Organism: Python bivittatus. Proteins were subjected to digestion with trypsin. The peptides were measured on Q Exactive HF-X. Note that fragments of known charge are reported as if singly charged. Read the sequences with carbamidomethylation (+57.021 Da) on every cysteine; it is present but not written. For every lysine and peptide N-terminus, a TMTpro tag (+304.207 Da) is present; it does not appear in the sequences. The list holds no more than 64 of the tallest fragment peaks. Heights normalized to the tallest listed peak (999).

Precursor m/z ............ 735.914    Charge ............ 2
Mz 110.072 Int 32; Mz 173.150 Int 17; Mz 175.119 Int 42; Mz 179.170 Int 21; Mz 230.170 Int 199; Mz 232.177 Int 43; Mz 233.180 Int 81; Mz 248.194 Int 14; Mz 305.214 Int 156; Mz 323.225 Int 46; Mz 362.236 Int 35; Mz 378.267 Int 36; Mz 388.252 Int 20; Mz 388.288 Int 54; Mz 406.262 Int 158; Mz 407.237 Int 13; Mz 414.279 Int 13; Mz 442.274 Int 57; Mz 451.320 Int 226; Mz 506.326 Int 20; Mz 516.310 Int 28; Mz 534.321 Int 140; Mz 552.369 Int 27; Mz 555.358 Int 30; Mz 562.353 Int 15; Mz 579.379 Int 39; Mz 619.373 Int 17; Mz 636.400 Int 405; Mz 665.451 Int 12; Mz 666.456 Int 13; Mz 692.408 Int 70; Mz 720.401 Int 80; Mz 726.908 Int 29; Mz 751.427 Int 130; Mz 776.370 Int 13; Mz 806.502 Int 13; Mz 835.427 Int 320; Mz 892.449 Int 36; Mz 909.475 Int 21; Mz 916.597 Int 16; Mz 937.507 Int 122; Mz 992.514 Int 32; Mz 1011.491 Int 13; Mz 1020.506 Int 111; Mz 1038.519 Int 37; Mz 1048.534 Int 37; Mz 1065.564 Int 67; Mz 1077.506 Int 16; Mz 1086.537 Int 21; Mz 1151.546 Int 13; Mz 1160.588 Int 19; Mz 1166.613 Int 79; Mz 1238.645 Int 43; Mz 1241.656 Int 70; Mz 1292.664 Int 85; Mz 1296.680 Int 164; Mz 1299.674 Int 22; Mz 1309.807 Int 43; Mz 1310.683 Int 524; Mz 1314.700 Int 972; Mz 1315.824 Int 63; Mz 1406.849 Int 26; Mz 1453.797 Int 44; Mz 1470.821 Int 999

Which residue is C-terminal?
The residue is lysine (K).

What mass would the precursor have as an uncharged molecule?
Mass (neutral) 1469.813 Da, computed as (m/z − 1.00728) × 2.

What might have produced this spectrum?
TQWN(+0.98)GQK
Confidence: 0.99

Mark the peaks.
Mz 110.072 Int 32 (n/a); Mz 173.150 Int 17 (n/a); Mz 175.119 Int 42 (n/a); Mz 179.170 Int 21 (n/a); Mz 230.170 Int 199 (n/a); Mz 232.177 Int 43 (n/a); Mz 233.180 Int 81 (n/a); Mz 248.194 Int 14 (n/a); Mz 305.214 Int 156 (tag ion); Mz 323.225 Int 46 (n/a); Mz 362.236 Int 35 (n/a); Mz 378.267 Int 36 (a_1); Mz 388.252 Int 20 (n/a); Mz 388.288 Int 54 (n/a); Mz 406.262 Int 158 (b_1); Mz 407.237 Int 13 (n/a); Mz 414.279 Int 13 (n/a); Mz 442.274 Int 57 (n/a); Mz 451.320 Int 226 (y_1); Mz 506.326 Int 20 (a_2); Mz 516.310 Int 28 (b_2-H2O); Mz 534.321 Int 140 (b_2); Mz 552.369 Int 27 (n/a); Mz 555.358 Int 30 (n/a); Mz 562.353 Int 15 (y_2-NH3); Mz 579.379 Int 39 (y_2); Mz 619.373 Int 17 (y_3-NH3); Mz 636.400 Int 405 (y_3); Mz 665.451 Int 12 (n/a); Mz 666.456 Int 13 (n/a); Mz 692.408 Int 70 (a_3); Mz 720.401 Int 80 (b_3); Mz 726.908 Int 29 (precursor-H2O^2); Mz 751.427 Int 130 (y_4); Mz 776.370 Int 13 (n/a); Mz 806.502 Int 13 (n/a); Mz 835.427 Int 320 (b_4); Mz 892.449 Int 36 (b_5); Mz 909.475 Int 21 (n/a); Mz 916.597 Int 16 (n/a); Mz 937.507 Int 122 (y_5); Mz 992.514 Int 32 (a_6); Mz 1011.491 Int 13 (n/a); Mz 1020.506 Int 111 (b_6); Mz 1038.519 Int 37 (n/a); Mz 1048.534 Int 37 (y_6-NH3); Mz 1065.564 Int 67 (y_6); Mz 1077.506 Int 16 (n/a); Mz 1086.537 Int 21 (n/a); Mz 1151.546 Int 13 (n/a); Mz 1160.588 Int 19 (n/a); Mz 1166.613 Int 79 (n/a); Mz 1238.645 Int 43 (n/a); Mz 1241.656 Int 70 (n/a); Mz 1292.664 Int 85 (n/a); Mz 1296.680 Int 164 (n/a); Mz 1299.674 Int 22 (n/a); Mz 1309.807 Int 43 (n/a); Mz 1310.683 Int 524 (n/a); Mz 1314.700 Int 972 (n/a); Mz 1315.824 Int 63 (n/a); Mz 1406.849 Int 26 (n/a); Mz 1453.797 Int 44 (n/a); Mz 1470.821 Int 999 (precursor)

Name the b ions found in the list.
b1, b2, b3, b4, b5 and b6.

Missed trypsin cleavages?
Missed cleavages: none.

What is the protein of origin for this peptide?
Adenylyl cyclase-associated protein (CAP1, A0A9F2QYB0), residues 461 to 467.

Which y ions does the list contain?
y1, y2, y3, y4, y5 and y6.